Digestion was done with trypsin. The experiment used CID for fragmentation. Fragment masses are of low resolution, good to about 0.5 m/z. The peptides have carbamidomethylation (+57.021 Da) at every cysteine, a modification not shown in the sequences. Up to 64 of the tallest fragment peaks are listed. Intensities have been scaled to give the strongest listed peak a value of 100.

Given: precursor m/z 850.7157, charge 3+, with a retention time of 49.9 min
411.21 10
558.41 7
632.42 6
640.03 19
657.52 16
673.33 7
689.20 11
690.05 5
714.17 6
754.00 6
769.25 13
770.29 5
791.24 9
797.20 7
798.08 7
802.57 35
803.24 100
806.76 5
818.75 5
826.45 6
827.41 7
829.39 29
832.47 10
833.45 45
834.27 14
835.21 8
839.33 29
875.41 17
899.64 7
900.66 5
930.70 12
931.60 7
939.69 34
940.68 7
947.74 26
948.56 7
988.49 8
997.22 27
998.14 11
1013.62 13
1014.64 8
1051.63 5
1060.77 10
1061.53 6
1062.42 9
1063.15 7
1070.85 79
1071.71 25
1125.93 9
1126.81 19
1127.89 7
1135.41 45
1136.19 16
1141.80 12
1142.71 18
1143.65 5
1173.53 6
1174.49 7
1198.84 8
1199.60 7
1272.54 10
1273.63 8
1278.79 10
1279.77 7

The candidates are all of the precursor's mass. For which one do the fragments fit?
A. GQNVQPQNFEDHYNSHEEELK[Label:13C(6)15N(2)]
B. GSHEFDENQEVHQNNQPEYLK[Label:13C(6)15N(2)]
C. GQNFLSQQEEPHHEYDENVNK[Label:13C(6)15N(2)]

B; GSHEFDENQEVHQNNQPEYLK[Label:13C(6)15N(2)]. Totals of matched b and y ions: 8 for A, 24 for B and 3 for C.

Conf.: confident
Assignments: y(5) at 657.52; y(7) at 899.64; y(8) at 1013.62; y(9) at 1141.80; y(10) at 1278.79; y(10)++ at 640.03; y(12)++ at 754.00; y(14)++ at 875.41; y(15)++ at 939.69; y(16)++ at 997.22; y(17)++ at 1070.85; y(18)++ at 1135.41; b(4) at 411.21; b(5) at 558.41; b(6) at 673.33; b(7) at 802.57; b(10) at 1173.53; b(11) at 1272.54; b(16)++ at 947.74; b(18)++ at 1060.77; b(20)++ at 1198.84; y(15)-H2O++ at 930.70; y(7) 13C at 900.66; y(8) 13C at 1014.64; b(11) 13C at 1273.63; y(10) 13C at 1279.77